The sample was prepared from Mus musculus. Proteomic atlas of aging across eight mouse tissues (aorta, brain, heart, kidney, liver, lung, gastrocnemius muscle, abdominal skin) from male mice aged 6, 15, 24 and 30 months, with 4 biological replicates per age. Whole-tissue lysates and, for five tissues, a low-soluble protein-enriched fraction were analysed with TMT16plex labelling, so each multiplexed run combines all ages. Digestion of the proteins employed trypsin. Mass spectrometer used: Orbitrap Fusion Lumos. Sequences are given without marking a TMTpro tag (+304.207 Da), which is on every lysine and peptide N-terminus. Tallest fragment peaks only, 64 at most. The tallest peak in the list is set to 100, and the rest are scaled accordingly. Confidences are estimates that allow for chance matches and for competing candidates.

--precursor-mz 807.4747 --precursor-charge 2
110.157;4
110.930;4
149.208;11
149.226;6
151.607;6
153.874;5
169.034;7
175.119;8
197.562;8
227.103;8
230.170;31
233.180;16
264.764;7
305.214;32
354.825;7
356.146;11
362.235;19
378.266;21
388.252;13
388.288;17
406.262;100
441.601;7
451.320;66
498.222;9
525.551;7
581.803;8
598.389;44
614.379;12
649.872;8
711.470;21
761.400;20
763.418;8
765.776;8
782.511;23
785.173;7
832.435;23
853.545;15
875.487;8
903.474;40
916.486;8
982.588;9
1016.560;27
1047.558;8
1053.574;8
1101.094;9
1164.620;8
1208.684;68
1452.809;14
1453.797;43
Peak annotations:
406.262  b1
1208.684  y8
451.320  y1
598.389  y2
903.474  b6
305.214  intact tag
1016.560  b7
782.511  y4
832.435  b5
378.266  a1
711.470  y3
761.400  b4
853.545  y5
356.146  int(PEE)
982.588  y6
498.222  int(PEEAA)
227.103  int(PE)
Top hit: TPEEAALFK
Match confidence: 0.99
Other contenders: none
Modifications: only the fixed ones; Calculated mass: 1612.9322 Da; Precursor error: +1.7 ppm; Matched intensity: 61%; Bonds covered: 7 of 8; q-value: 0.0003; Source protein: E3 SUMO-protein ligase RanBP2 (Ranbp2, Q9ERU9); Organism: Mus musculus; Order taken from the database: P2-E3